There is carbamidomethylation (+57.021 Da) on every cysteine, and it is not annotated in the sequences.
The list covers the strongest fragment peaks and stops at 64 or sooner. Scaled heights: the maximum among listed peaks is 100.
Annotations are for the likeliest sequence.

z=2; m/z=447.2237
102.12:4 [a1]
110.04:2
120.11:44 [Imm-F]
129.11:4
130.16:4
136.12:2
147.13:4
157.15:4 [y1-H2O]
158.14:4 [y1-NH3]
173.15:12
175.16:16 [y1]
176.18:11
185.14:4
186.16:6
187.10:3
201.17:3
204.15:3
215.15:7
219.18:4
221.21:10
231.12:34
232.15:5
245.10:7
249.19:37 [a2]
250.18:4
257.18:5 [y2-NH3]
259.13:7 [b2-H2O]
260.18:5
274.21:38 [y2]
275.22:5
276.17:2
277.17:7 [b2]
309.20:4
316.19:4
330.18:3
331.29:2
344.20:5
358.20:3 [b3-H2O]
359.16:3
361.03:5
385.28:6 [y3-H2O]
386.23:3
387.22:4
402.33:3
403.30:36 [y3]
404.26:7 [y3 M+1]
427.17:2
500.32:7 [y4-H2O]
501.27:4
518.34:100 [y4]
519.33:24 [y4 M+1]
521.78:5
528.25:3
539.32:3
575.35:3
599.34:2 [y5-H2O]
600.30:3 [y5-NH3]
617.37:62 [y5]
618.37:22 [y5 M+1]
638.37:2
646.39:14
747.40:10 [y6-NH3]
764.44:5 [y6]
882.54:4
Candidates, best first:
1) EFVDEVR (near certain)
Precursor mass error: +4.2 ppm
Share of listed intensity explained: 67%
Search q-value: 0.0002
Observed mass: 892.433 Da

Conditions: Taxonomy: Nitrosopumilus maritimus SCM1. Recorded for this sample: strain: SCM1; material: whole cells; medium: trace metal clean medium with 1 mM ammonia. The sample was digested using trypsin. Acquisition was done on Orbitrap Fusion. Expect fragment mass errors of up to 0.5 m/z.